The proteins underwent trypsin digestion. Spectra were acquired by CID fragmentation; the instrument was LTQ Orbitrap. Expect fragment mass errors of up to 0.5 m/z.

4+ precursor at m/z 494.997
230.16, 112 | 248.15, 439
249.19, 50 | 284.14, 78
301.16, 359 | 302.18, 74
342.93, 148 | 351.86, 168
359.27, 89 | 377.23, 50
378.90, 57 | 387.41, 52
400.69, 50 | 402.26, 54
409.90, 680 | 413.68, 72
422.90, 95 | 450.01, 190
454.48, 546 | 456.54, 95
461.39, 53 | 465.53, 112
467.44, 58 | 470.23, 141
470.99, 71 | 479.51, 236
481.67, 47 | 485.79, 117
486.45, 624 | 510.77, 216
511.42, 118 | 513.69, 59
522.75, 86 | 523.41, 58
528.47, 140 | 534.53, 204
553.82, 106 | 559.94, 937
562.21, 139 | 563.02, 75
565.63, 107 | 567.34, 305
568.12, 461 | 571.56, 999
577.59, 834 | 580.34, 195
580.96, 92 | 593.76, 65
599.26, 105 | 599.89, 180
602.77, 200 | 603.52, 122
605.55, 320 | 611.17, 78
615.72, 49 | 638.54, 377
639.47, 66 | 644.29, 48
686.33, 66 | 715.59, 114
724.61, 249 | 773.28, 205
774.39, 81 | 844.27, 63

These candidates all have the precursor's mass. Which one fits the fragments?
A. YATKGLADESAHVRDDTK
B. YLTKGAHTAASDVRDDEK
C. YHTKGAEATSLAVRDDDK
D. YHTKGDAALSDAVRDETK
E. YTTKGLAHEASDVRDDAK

D, YHTKGDAALSDAVRDETK.

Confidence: almost certain, 99%
Fragment matches: y2 at 248.15, y3 at 377.23, y7++ at 409.90, y8++ at 467.44, y9++ at 510.77, y10++ at 567.34, y11++ at 602.77, y12++ at 638.54, y14++ at 724.61, y16+++ at 559.94, y17+++ at 605.55, b2 at 301.16, b3 at 402.26, b6++ at 351.86, b7 at 773.28, b8 at 844.27, b8++ at 422.90, b9++ at 479.51, b10++ at 522.75, b11++ at 580.34, b12++ at 615.72, b15+++ at 534.53, b16+++ at 577.59, y2-H2O at 230.16, y3-H2O at 359.27, b9-H2O++ at 470.23, b7 iso1 at 774.39